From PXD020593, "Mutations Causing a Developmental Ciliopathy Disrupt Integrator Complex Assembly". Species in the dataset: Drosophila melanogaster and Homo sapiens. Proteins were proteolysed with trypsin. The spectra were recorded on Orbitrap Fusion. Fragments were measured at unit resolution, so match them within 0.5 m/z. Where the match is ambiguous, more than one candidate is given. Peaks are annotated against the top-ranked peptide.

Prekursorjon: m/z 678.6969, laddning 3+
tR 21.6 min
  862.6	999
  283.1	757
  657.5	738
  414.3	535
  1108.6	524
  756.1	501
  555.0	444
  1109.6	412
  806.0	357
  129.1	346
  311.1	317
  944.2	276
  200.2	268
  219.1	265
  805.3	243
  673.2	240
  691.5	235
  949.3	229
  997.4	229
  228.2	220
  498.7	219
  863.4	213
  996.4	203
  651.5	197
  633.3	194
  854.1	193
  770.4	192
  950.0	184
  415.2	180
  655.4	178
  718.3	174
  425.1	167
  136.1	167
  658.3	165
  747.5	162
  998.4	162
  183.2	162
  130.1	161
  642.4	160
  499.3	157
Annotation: 414.3 (y4+), 655.4 (y6+ +IK), 770.4 (y7+ +D), 1108.6 (y10+ +PIK), 555.0 (y10++), 691.5 (y12++ +C[Carbamidomethyl]I), 756.1 (y13++ +E), 805.3 (y14++ +V), 862.6 (y15++ +N), 944.2 (y16++ +Y), 311.1 (b2+ +M[Oxidation]Y), 425.1 (b3+ +N), 633.3 (b10++), 129.1 (y1-H2O+), 283.1 (a2+), 136.1 (immonium Y), 415.2 (y4+ isotope), 1109.6 (y10+ isotope)
Call: M[Oxidation]YNVEC[Carbamidomethyl]IPIKDIKPGLK
Match confidence: firm, 99%
Modifications: oxidation on M1 and carbamidomethylation on C6
Precursor error: -0.0 ppm
Matched intensity: 57%
From protein: SOSS complex subunit B homolog (CG5181, Q9VM17)
Protein's organism: Drosophila melanogaster
Measured neutral mass: 2033.069 Da
Residues the ladder does not order: C6-I7, P8-K10, I12-K13, P14-K17